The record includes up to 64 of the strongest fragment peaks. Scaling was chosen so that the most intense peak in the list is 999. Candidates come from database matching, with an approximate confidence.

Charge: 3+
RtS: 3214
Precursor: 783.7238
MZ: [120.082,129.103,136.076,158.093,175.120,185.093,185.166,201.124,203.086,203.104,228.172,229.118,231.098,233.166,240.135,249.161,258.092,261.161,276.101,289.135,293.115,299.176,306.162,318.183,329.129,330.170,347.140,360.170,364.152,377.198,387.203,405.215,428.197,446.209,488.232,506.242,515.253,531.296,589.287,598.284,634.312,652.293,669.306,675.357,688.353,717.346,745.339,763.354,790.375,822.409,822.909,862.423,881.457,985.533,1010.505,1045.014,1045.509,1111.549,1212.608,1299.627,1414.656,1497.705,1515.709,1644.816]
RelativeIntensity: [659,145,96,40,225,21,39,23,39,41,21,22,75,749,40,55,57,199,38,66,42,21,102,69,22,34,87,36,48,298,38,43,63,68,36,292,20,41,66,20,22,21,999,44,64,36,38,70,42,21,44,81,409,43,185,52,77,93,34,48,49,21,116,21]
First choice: FLGSMAVKTDSTTEVIYEAMR [99%]
Precursor mass error: +4.4 ppm
Matched intensity: 85%
Organism: Homo sapiens
Observed mass: 2348.150 Da
Order not fixed by the main ion series: F1-L2, M5-V7, V15-I16
Fragment matches:
175.120 → y(1)
306.162 → y(2)
377.198 → y(3)
506.242 → y(4)
669.306 → y(5)
881.457 → y(7)
1010.505 → y(8)
1111.549 → y(9)
1212.608 → y(10)
1299.627 → y(11)
1414.656 → y(12)
1515.709 → y(13)
822.409 → y(14)²⁺
1045.014 → y(19)²⁺
261.161 → b(2)
318.183 → b(3)
405.215 → b(4)
158.093 → y(1)-NH3
289.135 → y(2)-NH3
360.170 → y(3)-NH3
488.232 → y(4)-H2O
598.284 → y(10)-NH3²⁺
1497.705 → y(13)-H2O
387.203 → b(4)-H2O
589.287 → b(6)-H2O
688.353 → b(7)-H2O
233.166 → a(2)
185.093 → internal TT-H2O
201.124 → internal EV-CO
203.086 → internal MA
203.104 → internal TT
228.172 → internal VK
229.118 → internal EV
231.098 → internal TE
258.092 → internal GSM-H2O
276.101 → internal GSM
293.115 → internal YE
330.170 → internal TEV
347.140 → internal GSMA
364.152 → internal YEA
120.082 → imm. F
136.076 → imm. Y
1045.509 → y(19)²⁺ M+1

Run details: organism=Homo sapiens. The protease used was trypsin. How were the ions fragmented? By HCD.